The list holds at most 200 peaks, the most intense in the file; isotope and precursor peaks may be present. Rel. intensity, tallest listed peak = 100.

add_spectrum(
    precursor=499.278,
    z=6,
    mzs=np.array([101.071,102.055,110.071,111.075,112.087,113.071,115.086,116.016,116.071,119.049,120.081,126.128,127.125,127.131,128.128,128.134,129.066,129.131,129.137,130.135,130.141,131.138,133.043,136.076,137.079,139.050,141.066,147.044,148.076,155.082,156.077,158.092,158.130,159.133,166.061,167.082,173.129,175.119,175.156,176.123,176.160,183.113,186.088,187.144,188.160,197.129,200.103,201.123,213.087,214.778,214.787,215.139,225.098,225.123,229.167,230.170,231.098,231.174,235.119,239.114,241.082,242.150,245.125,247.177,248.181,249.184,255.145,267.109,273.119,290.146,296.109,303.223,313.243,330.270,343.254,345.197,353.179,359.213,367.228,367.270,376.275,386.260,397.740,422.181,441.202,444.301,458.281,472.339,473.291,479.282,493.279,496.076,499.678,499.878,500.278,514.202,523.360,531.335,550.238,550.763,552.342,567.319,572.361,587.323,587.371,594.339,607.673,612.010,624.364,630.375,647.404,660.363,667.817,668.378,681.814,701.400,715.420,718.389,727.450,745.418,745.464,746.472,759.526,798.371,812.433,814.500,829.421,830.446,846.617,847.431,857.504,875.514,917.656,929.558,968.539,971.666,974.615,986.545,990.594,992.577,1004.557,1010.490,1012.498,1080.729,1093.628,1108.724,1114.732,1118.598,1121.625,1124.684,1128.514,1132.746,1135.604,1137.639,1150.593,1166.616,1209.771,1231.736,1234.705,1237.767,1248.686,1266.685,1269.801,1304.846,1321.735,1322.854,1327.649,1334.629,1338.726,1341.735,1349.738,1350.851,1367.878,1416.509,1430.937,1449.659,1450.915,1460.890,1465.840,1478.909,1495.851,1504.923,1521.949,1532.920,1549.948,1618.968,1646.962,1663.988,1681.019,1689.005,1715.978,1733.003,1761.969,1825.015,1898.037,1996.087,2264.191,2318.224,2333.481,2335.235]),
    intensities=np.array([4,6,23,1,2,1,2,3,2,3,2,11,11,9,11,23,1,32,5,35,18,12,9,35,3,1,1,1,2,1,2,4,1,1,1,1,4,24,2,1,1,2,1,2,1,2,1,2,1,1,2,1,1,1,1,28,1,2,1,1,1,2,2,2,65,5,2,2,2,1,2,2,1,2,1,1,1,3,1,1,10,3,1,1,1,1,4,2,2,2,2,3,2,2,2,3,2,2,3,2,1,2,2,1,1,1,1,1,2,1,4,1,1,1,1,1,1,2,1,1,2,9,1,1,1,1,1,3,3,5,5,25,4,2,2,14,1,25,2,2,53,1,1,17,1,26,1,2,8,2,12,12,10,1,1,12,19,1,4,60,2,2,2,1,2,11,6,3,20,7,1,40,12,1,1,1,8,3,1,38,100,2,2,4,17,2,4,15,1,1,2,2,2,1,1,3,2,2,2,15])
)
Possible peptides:
- (+229.16)-LTGIK(+229.16)HELQANC(+57.02)YEEVK(+229.16)DR [confident]
Modified residues: a TMT 6/10/11-plex tag on the N-terminus, a TMT 6/10/11-plex tag on K5, carbamidomethylation on C12 and a TMT 6/10/11-plex tag on K17; Formula: C122[13C]12H219N32[15N]3O39S; Explained intensity: 59%; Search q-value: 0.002; Protein's organism: Homo sapiens
Annotation: 175.119 = y1, 290.146 = y2, 647.404 = y3, 746.472 = y4, 875.514 = y5, 1004.557 = y6, 1327.649 = y8, 1010.490 = y14++, 343.254 = b1, 444.301 = b2, 971.666 = b5, 1108.724 = b6, 1237.767 = b7, 1350.851 = b8, 1478.909 = b9, 1549.948 = b10, 1663.988 = b11, 158.092 = y1-NH3, 273.119 = y2-NH3, 630.375 = y3-NH3, 857.504 = y5-H2O, 986.545 = y6-H2O, 1150.593 = y7-NH3, 1460.890 = b9-H2O, 1532.920 = b10-NH3, 1646.962 = b11-NH3, 1080.729 = a6, 1209.771 = a7, 1322.854 = a8, 1450.915 = a9, 1521.949 = a10, 186.088 = AN internal, 200.103 = QA internal, 239.114 = HE-CO internal, 242.150 = LQ internal, 267.109 = HE internal, 473.291 = K(+229.16)D internal, 572.361 = VK(+229.16)D internal, 624.364 = K(+229.16)HE internal, 701.400 = EVK(+229.16)D internal, 715.420 = EEVK(+229.16) internal, 101.071 = immonium Q, 102.055 = immonium E, 110.071 = immonium H, 112.087 = immonium R-NH3, 133.043 = immonium C(cam), 136.076 = immonium Y, 230.170 = intact tag, 126.128 = reporter, 127.125 = reporter, 127.131 = reporter, 128.128 = reporter, 128.134 = reporter, 129.131 = reporter, 129.137 = reporter, 130.135 = reporter, 130.141 = reporter, 131.138 = reporter, 111.075 = immonium H isotope, 137.079 = immonium Y isotope, 176.123 = y1 isotope, 231.174 = intact tag isotope

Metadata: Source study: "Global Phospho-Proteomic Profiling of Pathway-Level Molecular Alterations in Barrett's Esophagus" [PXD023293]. This one is from Homo sapiens. The sample: material: esophageal biopsy; multiplexed: Barrett's esophagus, paired adjacent normal and non-Barrett's control biopsies. The enzyme used for digestion was trypsin. The instrument was Q Exactive HF-X. The software merged each recognised isotope cluster into one peak at charge 1.